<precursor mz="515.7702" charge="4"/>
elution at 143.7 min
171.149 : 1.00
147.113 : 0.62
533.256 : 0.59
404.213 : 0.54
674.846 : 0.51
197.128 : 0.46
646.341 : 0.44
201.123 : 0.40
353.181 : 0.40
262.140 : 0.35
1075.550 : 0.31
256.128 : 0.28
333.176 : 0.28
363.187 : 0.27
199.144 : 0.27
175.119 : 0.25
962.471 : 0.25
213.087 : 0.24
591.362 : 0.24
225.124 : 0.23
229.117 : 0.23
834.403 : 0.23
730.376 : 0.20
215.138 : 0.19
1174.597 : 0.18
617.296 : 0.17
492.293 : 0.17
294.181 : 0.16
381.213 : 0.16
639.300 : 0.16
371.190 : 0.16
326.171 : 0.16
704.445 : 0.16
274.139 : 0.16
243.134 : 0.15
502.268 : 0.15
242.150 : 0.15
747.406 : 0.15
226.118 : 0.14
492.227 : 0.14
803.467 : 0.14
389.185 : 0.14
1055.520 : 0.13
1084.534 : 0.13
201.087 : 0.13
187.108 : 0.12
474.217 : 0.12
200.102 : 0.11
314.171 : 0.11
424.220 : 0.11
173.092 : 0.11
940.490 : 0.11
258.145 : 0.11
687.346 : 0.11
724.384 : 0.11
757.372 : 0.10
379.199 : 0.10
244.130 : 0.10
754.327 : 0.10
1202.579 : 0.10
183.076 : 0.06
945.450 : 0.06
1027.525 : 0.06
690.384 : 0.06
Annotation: 147.11 y_1 +K; 262.14 y_2 +N(+0.98); 333.18 y_3 +A; 404.21 y_4 +A; 533.26 y_5 +E; 646.34 y_6 +I; 1202.58 y_11; 389.19 b_3 +KME; 502.27 b_4 +I; 617.30 b_5 +D; 730.38 b_6 +L; 244.13 y_2-H2O; 757.37 y_7-NH3; 314.17 int LEA; 353.18 int QIE-H2O; 371.19 int QIE
Proposed sequence: KMEIDLKDLEAQIEAAN(+0.98)K, probability 99%
Modified residues: deamidation on N17 | Molecular formula: C88H150N22O32S | Mass error: +0.5 ppm | Explained intensity: 32% | Cleavages seen: 11 of 17 | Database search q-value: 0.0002 | Protein match: Myosin-10 (Myh10, Q61879) | Protein positions: 1621-1638 | Taxon: Mus musculus | Observed mass: 2059.052 Da | Residues the ladder does not order: K1-E3, D8-Q12

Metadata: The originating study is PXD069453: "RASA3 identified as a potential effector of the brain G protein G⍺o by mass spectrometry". Sample from Mus musculus. Conditions of this sample: material: whole brain lysate immunoprecipitate; treatment: anti-Gαo IP, GTPγS; dose: 100 µM nucleotide; extract: gel plug in-gel tryptic digest. The protein sample was treated with trypsin for digestion. Instrument = Q Exactive Plus; fragmentation = HCD.